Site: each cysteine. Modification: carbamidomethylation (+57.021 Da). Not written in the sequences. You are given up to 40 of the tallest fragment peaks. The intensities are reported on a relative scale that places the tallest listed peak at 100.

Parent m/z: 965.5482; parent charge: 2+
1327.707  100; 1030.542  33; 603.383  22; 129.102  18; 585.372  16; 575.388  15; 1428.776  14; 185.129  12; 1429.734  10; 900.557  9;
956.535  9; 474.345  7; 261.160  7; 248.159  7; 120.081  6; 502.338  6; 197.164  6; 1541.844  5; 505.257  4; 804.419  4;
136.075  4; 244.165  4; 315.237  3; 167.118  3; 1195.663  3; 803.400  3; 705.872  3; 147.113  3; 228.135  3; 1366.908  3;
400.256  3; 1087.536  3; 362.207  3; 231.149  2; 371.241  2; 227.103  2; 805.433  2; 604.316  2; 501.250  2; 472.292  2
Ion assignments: 147.113 [y1], 248.159 [y2], 505.257 [y4], 1030.542 [y9], 1327.707 [y12], 1428.776 [y13], 1541.844 [y14], 502.338 [b4], 603.383 [b5], 900.557 [b8], 129.102 [y1-18], 705.872 [y13-18^2], 371.241 [b3-18], 585.372 [b5-18], 1195.663 [b11-18], 474.345 [a4], 575.388 [a5], 956.535 [precursor-18^2], 227.103 [PE internal], 228.135 [VQ internal], 261.160 [IF internal], 362.207 [FLT internal], 120.081 [imm(F)]
Likeliest peptide: KIFLTPTVPESIVQETK (prob. 90%)
Mods: none
Formula: C89H148N20O27
Monoisotopic mass: 1929.0823 Da
Mass error: -0.2 ppm
Matched intensity: 81%
Bond coverage: 7 of 16
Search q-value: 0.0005
Observed mass: 1929.082 Da

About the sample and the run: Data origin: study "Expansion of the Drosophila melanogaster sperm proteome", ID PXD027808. Species of origin: Drosophila melanogaster. Sample conditions: strain: w1118; material: sperm from seminal vesicles; time: 7 days old; medium: cornmeal medium. The protease here was trypsin. These spectra were measured on Q Exactive.